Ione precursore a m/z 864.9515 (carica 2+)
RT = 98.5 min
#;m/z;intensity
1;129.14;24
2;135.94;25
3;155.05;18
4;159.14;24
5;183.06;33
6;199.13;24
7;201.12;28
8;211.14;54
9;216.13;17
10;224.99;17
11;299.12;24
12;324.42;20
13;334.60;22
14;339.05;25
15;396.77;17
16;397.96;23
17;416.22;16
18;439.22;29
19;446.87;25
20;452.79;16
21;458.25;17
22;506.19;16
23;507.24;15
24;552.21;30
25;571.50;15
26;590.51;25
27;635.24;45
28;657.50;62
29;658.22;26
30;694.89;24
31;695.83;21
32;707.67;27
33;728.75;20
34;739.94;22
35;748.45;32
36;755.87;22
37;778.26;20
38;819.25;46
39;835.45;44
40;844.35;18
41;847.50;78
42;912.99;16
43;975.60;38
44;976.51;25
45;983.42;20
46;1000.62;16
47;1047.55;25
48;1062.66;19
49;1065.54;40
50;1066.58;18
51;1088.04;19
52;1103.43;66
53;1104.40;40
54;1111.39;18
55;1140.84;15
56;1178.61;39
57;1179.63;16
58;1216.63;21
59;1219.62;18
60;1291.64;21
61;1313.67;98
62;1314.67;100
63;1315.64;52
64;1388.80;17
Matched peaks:
506.19 y4
635.24 y5
748.45 y6
847.50 y7
975.60 y8
1103.43 y9
552.21 y9 2+
1216.63 y10
1313.67 y11
657.50 y11 2+
201.12 b2
416.22 b5
183.06 b2-H2O
976.51 y8 13C
1104.40 y9 13C
1314.67 y11 13C
Best hit: VTGGTPLQQVLEEVCR
Chance of being right: 0.99
Alternatives: none
PTMs: none
Molecular formula: C73H125N21O25S
Calculated mass: 1727.8876 Da
Matched intensity: 39%
Cleavages seen: 9 of 15
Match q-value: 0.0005
Precursor neutral mass: 1727.888 Da
Residues the ladder does not order: V1-T2, G3-T5, E13-R16

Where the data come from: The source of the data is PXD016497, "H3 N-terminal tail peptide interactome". The analysed material came from Xenopus laevis. Sample conditions: material: egg extract; extract: biotinylated H3.3 N-terminal tail peptide pull-down, streptavidin beads. Digestion enzyme: trypsin. Measured on Orbitrap Fusion (HCD). MS2 resolution: low (0.5 m/z tolerance).